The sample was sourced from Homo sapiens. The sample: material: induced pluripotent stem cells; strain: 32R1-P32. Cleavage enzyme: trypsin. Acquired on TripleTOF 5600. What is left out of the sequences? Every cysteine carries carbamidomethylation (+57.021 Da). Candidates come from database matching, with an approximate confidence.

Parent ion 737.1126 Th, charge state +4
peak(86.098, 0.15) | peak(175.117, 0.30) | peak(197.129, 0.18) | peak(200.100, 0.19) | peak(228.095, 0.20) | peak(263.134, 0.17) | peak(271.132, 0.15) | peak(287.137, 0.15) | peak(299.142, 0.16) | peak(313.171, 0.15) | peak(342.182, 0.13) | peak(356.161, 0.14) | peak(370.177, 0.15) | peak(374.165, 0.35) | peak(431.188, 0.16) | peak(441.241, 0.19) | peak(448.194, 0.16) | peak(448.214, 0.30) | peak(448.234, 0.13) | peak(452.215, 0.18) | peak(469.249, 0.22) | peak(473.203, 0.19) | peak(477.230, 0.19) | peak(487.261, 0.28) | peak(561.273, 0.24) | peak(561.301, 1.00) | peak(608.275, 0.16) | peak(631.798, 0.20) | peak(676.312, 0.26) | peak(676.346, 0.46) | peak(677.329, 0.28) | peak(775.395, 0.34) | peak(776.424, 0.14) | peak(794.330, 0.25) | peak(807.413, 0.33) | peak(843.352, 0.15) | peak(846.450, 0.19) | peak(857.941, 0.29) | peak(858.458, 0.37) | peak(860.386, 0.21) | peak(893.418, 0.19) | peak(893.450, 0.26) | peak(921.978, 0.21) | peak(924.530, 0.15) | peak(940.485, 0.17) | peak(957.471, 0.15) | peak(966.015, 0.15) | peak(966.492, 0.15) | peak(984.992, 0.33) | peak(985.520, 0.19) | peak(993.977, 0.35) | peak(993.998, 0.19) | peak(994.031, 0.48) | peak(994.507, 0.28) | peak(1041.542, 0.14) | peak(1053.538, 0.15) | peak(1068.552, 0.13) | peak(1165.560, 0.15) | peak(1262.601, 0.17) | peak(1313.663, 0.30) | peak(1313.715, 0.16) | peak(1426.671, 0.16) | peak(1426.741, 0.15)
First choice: SSAQLSDGNVGSGATGSRPEGLAAVDIGSER [fairly high]
PTMs: none; Molecular formula: C118H197N39O49; Precursor mass error: +3.1 ppm; Explained intensity: 41%; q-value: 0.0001; Measured neutral mass: 2944.421 Da; Residues whose order the peaks leave open: S1-Q4, L5-N9, G11-S12, G16-R18, P19-A24, V25-D26, G28-E30
Annotated peaks:
| m/z | ion |
|---|---|
| 86.098 | immonium L/I |
| 175.117 | y_1 |
| 228.095 | b_3-H2O |
| 287.137 | y_2-NH3 |
| 356.161 | b_4-H2O |
| 374.165 | b_4 |
| 431.188 | y_4-NH3 |
| 448.214 | y_4 |
| 469.249 | b_5-H2O |
| 561.301 | y_5 |
| 775.395 | y_7 |
| 807.413 | y_16++ |
| 843.352 | b_9-NH3 |
| 857.941 | y_17++ |
| 860.386 | b_9 |
| 893.450 | y_18++ |
| 921.978 | y_19++ |
| 984.992 | y_21-H2O++ |
| 993.998 | y_21++ |
| 994.507 | y_21++ isotope |
| 1313.663 | y_13 |